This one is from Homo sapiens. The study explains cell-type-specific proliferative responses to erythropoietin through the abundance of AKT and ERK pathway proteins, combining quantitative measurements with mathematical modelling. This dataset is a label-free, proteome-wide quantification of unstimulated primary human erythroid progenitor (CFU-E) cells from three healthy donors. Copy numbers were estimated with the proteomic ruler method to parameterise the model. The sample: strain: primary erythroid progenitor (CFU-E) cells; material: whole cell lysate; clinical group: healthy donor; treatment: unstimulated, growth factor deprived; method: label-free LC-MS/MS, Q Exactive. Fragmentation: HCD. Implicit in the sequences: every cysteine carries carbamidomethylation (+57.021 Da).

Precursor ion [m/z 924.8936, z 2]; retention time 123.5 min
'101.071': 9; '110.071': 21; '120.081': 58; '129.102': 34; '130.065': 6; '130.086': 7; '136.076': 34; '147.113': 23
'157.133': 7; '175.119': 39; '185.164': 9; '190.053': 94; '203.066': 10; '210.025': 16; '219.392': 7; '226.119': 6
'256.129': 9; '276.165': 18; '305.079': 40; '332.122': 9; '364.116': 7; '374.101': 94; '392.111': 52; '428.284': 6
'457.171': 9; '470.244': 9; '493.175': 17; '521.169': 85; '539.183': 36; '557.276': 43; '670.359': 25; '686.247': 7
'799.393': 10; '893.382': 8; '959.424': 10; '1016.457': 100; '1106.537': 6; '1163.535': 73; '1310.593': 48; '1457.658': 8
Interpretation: [+42.0106]-M[+15.9949]DSFFFGCELSGHTR
How sure: highly likely, 90%
Next best: nothing close
Elemental formula: C80H113N21O26S2
Calculated monoisotopic mass: 1847.7607 Da
Mass error: +6.5 ppm
Explained intensity: 80%
Bond coverage: 13 of 14
Protein's organism: Homo sapiens
Observed mass: 1847.773 Da
Order taken from the database: G12-H13
Marked peaks:
  110.07 immonium H
  120.08 immonium F
  175.12 y1
  190.05 b1
  203.07 internal DS
  276.17 y2
  305.08 b2
  364.12 a3
  374.10 b3-H2O
  392.11 b3
  470.24 y4
  521.17 b4-H2O
  539.18 b4
  557.28 y5
  670.36 y6
  686.25 b5
  799.39 y7
  959.42 y8
  1016.46 y9
  1163.54 y10
  1310.59 y11
  1457.66 y12